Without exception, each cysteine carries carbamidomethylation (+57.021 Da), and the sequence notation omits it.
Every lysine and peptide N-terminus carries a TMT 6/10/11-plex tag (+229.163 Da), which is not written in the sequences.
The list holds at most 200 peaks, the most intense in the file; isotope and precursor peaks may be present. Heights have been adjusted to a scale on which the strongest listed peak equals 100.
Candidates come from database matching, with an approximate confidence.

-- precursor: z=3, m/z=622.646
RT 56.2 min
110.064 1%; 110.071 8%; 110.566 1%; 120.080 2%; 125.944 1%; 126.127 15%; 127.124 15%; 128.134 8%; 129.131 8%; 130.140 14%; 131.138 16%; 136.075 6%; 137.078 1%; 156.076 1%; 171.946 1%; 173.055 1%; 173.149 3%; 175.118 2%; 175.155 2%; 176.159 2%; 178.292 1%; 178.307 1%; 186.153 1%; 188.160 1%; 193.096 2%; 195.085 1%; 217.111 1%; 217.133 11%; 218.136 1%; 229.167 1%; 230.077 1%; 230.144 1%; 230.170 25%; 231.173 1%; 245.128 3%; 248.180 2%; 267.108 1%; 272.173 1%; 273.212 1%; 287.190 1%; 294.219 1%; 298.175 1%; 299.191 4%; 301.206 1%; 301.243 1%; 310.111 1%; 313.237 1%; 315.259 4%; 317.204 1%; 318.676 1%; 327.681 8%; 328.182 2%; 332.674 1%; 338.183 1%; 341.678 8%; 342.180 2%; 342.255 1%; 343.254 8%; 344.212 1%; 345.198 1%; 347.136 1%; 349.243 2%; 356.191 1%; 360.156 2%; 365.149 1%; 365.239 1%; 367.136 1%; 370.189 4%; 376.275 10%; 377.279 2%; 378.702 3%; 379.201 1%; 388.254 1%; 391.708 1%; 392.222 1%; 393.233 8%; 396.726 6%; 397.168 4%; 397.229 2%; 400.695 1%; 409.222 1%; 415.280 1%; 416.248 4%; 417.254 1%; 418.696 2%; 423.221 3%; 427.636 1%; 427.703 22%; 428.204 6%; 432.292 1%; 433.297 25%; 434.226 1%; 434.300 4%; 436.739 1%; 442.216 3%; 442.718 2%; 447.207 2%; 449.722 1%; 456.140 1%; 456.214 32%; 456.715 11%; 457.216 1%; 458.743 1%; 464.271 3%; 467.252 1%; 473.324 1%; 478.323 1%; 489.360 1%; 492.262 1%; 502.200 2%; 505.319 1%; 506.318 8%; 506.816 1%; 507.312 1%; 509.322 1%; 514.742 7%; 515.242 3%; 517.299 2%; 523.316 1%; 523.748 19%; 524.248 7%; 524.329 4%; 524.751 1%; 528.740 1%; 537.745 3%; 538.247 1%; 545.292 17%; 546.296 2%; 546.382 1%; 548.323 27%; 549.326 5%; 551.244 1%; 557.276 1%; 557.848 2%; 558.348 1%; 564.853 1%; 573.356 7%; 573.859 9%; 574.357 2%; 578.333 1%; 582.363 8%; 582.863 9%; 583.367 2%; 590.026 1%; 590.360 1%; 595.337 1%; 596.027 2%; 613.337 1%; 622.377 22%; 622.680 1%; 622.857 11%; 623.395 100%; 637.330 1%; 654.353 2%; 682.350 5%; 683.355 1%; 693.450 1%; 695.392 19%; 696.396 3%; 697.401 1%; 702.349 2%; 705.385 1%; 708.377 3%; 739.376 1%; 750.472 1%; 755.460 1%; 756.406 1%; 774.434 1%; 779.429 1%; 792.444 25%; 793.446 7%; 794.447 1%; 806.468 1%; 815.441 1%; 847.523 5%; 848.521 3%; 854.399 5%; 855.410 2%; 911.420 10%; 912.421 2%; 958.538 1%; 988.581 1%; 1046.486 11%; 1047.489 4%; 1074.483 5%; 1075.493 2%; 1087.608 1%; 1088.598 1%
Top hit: WEHGDGYPFDGK (99%)
Modifications: only the fixed ones; Theoretical neutral mass: 1864.9150 Da; Matched intensity: 55%; Observed mass: 1864.916 Da
Marked peaks: [(376.275, "y1"), (433.297, "y2"), (548.323, "y3"), (695.392, "y4"), (792.444, "y5"), (396.726, "y5++"), (416.248, "b1"), (545.292, "b2"), (682.350, "b3"), (341.678, "b3++"), (739.376, "b4"), (370.189, "b4++"), (854.399, "b5"), (427.703, "b5++"), (911.420, "b6"), (456.214, "b6++"), (1074.483, "b7"), (537.745, "b7++"), (774.434, "y5-H2O"), (332.674, "b3-H2O++"), (418.696, "b5-H2O++"), (447.207, "b6-H2O++"), (528.740, "b7-H2O++"), (388.254, "a1"), (517.299, "a2"), (654.353, "a3"), (1046.486, "a7"), (173.055, "internal GD"), (195.085, "internal HG"), (217.133, "internal PF-CO"), (230.077, "internal GDG"), (245.128, "internal PF"), (267.108, "internal EH"), (310.111, "internal HGD"), (360.156, "internal PFD"), (367.136, "internal HGDG"), (110.071, "imm(H)"), (120.080, "imm(F)"), (136.075, "imm(Y)"), (230.170, "whole tag"), (126.127, "reporter ion"), (127.124, "reporter ion"), (128.134, "reporter ion"), (129.131, "reporter ion"), (130.140, "reporter ion"), (131.138, "reporter ion"), (137.078, "imm(Y) 13C"), (218.136, "internal PF-CO 13C"), (231.173, "whole tag 13C"), (342.180, "b3++ 13C"), (377.279, "y1 13C"), (397.229, "y5++ 13C"), (417.254, "b1 13C"), (428.204, "b5++ 13C"), (434.300, "y2 13C"), (456.715, "b6++ 13C"), (457.216, "b6++ 13C2"), (538.247, "b7++ 13C"), (546.296, "b2 13C"), (549.326, "y3 13C"), (683.355, "b3 13C"), (696.396, "y4 13C"), (697.401, "y4 13C2"), (793.446, "y5 13C"), (794.447, "y5 13C2"), (855.410, "b5 13C"), (912.421, "b6 13C"), (1047.489, "a7 13C"), (1075.493, "b7 13C")]

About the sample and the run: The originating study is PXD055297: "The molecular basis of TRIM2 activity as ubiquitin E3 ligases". Species listed for the study: Homo sapiens and Mus musculus. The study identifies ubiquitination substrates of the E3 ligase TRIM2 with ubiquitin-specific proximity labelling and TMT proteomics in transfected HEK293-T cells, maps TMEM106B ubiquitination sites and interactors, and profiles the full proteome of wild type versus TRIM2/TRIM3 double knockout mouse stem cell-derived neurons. Conditions of this sample: method: TMT isobaric labelling, high pH reversed-phase fractionation, nanoLC-MS/MS DDA; fraction: fraction 11. Digest: trypsin. Fragmentation method: HCD.